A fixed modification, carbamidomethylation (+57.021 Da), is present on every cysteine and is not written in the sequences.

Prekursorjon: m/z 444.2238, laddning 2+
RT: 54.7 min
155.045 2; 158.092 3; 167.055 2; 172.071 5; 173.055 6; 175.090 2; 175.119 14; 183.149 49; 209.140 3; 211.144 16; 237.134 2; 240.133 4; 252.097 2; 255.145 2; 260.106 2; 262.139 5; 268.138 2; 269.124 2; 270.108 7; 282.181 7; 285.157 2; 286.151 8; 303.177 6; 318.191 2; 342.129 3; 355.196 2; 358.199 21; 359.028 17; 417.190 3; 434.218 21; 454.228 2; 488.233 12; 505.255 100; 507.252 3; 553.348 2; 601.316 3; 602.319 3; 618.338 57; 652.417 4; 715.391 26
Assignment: GDPLAMQR, probability 99%
Modified residues: none
Monoisotopic mass: 886.4331 Da
From protein: Chaperone protein DnaK (dnaK, Q9HV43)
Location: 254-261
Taxon: Pseudomonas aeruginosa
Neutral mass: 886.433 Da
Fragment matches:
155.045 2 b2-18; 158.092 3 y1-17; 167.055 2 ?; 172.071 5 ?; 173.055 6 b2; 175.090 2 ?; 175.119 14 y1; 183.149 49 internal PL-28; 209.140 3 ?; 211.144 16 internal PL; 237.134 2 ?; 240.133 4 ?; 252.097 2 b3-18; 255.145 2 ?; 260.106 2 internal MQ; 262.139 5 ?; 268.138 2 ?; 269.124 2 ?; 270.108 7 b3; 282.181 7 internal PLA; 285.157 2 ?; 286.151 8 y2-17; 303.177 6 y2; 318.191 2 ?; 342.129 3 ?; 355.196 2 ?; 358.199 21 y6^2; 359.028 17 ?; 417.190 3 y3-17; 434.218 21 y3; 454.228 2 b5; 488.233 12 y4-17; 505.255 100 y4; 507.252 3 ?; 553.348 2 ?; 601.316 3 y5-17; 602.319 3 ?; 618.338 57 y5; 652.417 4 ?; 715.391 26 y6

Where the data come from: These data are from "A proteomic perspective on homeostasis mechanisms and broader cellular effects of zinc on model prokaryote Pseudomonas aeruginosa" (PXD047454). Taxonomy: Pseudomonas aeruginosa PAO1. Cell pellets lysed in HEPES/SDS, benzonase, DTT/iodoacetamide, magnetic bead (SP3-like) clean-up, trypsin digestion; C18 nanoLC 240-min gradient on Q Exactive, DDA top10 and DIA 24 m/z windows. Sample conditions: material: cells; medium: M9 minimal medium; time: 16 h (mid-log phase). Digestion of the proteins employed trypsin. The measurements were made on Q Exactive.